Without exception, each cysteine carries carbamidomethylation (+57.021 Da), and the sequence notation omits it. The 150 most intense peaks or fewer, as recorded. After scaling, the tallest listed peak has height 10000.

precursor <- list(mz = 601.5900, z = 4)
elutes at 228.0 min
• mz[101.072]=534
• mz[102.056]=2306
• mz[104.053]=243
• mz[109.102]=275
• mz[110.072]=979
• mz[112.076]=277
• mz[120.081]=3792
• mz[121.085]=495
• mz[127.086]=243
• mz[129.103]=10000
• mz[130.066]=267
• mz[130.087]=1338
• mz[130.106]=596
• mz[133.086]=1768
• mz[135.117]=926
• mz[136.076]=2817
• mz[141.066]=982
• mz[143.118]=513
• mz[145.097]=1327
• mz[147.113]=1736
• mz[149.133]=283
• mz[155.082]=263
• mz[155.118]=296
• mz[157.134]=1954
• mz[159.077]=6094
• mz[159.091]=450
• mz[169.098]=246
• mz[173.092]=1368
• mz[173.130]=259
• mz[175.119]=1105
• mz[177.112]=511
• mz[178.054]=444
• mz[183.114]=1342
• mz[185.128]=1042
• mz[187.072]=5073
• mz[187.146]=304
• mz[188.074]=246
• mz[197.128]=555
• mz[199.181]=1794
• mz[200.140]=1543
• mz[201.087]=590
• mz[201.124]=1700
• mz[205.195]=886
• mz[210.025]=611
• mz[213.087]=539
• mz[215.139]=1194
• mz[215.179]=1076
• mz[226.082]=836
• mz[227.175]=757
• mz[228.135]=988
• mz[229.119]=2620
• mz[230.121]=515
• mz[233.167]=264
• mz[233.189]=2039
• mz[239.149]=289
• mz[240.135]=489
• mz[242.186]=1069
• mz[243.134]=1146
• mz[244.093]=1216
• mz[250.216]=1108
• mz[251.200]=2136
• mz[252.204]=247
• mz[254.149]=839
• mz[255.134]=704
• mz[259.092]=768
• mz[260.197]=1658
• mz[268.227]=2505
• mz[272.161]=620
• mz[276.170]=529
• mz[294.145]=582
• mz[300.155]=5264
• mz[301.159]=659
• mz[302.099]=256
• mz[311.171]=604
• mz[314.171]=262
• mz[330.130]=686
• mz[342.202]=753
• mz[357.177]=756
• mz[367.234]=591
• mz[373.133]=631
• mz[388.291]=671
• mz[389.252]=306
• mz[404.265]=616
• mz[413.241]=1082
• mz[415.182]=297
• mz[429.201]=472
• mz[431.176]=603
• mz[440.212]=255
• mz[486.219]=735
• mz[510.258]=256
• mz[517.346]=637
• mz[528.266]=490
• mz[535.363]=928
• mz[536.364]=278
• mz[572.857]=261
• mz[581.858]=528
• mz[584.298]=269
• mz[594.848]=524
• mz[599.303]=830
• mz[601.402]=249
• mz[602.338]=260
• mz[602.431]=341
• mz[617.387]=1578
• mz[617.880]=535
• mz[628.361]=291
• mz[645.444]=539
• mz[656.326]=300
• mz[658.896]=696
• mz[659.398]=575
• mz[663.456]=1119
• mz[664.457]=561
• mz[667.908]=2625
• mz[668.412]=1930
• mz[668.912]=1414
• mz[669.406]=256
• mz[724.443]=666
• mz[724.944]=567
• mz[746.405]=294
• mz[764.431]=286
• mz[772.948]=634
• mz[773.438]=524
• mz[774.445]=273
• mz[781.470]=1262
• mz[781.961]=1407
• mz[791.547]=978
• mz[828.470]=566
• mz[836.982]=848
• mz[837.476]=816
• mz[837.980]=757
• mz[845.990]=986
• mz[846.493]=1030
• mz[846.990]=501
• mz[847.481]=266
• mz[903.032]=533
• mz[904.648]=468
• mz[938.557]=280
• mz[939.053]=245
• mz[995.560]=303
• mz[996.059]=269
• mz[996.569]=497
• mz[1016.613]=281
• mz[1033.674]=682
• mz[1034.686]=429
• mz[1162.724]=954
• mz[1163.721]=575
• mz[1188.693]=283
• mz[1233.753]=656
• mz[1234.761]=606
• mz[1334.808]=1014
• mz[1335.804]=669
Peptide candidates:
* DAILDALEN(deam)LTAEELKKFKLK	fairly confident
* DAILDALENLTAEELKKFKLK isolated at M+1	doubtful
Deamidation and a 13C precursor both add about 1 Da.
Molecular formula: C109H183N25O35 | Theoretical neutral mass: 2402.3308 Da | Error: +0.0 ppm | Matched intensity: 51% | From protein: Apoptosis-associated speck-like protein containing a CARD (PYCARD, Q9ULZ3) | Position in protein: 6-26 | Taxon: Homo sapiens | Observed mass: 2402.331 Da
Fragment ions (top candidate): [(129.103, "y1-H2O"), (159.077, "a2"), (300.155, "b3"), (187.072, "b2"), (120.081, "imm(F)"), (667.908, "y11(2+)"), (102.056, "imm(E)"), (668.412, "y11(2+) 13C"), (147.113, "y1"), (260.197, "y2"), (617.387, "y10(2+)"), (668.912, "y11(2+) 13C2"), (781.961, "y13(2+)"), (130.087, "y1-NH3"), (663.456, "y5"), (413.241, "b4"), (242.186, "y2-H2O"), (1334.808, "y11"), (791.547, "y6"), (1162.724, "y9"), (535.363, "y4"), (599.303, "b6"), (342.202, "ILD internal"), (658.896, "y11-H2O(2+)"), (330.130, "AEE internal"), (1033.674, "y8"), (388.291, "y3"), (1335.804, "y11 13C"), (724.443, "y12(2+)"), (301.159, "b3 13C"), (1233.753, "y10"), (517.346, "y8(2+)"), (772.948, "y13-H2O(2+)"), (272.161, "a3"), (404.265, "KKF internal"), (1234.761, "y10 13C"), (431.176, "TAEE internal"), (130.106, "y1-H2O 13C"), (659.398, "y11-H2O(2+) 13C"), (1163.721, "y9 13C"), (724.944, "y12(2+) 13C"), (664.457, "y5 13C"), (903.032, "y15(2+)"), (581.858, "y9(2+)"), (773.438, "y13-NH3(2+)"), (121.085, "imm(F) 13C"), (528.266, "b5"), (429.201, "DALE internal"), (904.648, "y7"), (1034.686, "y8 13C"), (389.252, "FKL internal"), (938.557, "y16(2+)"), (536.364, "y4 13C"), (314.171, "ALE internal"), (572.857, "y9-H2O(2+)"), (510.258, "b5-H2O"), (188.074, "b2 13C"), (939.053, "y16(2+) 13C")]

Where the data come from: The analysed material came from Homo sapiens. Sample conditions: material: peripheral blood mononuclear cells; treatment: inflammatory stimulation; extract: nuclear proteins; method: Q Exactive LC-MS/MS. Proteins were proteolysed with trypsin. Peptide fragmentation: HCD.